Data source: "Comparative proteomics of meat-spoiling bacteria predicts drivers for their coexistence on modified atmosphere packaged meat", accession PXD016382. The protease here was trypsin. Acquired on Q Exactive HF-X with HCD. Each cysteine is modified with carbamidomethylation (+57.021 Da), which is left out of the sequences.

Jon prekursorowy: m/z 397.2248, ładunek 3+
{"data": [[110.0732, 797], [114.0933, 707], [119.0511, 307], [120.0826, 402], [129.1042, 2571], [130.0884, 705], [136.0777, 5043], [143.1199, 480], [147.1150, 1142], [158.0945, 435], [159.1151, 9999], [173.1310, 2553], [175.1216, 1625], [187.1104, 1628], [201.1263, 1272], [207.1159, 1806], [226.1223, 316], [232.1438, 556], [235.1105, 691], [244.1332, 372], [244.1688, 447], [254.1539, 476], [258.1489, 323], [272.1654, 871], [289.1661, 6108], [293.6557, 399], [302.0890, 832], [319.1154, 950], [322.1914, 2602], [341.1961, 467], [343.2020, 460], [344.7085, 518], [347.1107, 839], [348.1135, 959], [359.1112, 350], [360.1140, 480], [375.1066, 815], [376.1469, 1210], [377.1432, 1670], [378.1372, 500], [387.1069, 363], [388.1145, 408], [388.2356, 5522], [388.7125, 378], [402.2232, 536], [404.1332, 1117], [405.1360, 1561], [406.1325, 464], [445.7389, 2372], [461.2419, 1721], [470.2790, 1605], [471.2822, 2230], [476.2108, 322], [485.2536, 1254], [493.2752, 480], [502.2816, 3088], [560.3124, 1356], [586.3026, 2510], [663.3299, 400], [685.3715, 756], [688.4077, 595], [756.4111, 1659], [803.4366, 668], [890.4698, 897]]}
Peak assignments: [(147.1150, "y1 +K"), (461.2419, "y4 +ANE"), (560.3124, "y5 +V"), (688.4077, "y6 +K"), (344.7085, "y6^2+"), (803.4366, "y7 +D"), (402.2232, "y7^2+"), (890.4698, "y8 +S"), (445.7389, "y8^2+"), (502.2816, "y9^2+ +L"), (187.1104, "b2 +SV"), (129.1042, "y1-H2O"), (130.0884, "y1-NH3"), (258.1489, "y2-H2O"), (493.2752, "y9-H2O^2+"), (159.1151, "a2"), (343.2020, "int DKV")]
ID: SVLSDKVANEK
Confidence: firm, 99%
Modified residues: none
Molecular formula: C50H88N14O19
Monoisotopic mass: 1188.6350 Da
Error: +14.7 ppm
Matched intensity: 33%
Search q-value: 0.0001
Measured neutral mass: 1188.653 Da
Stretches of unproven order: S1-V2, A8-E10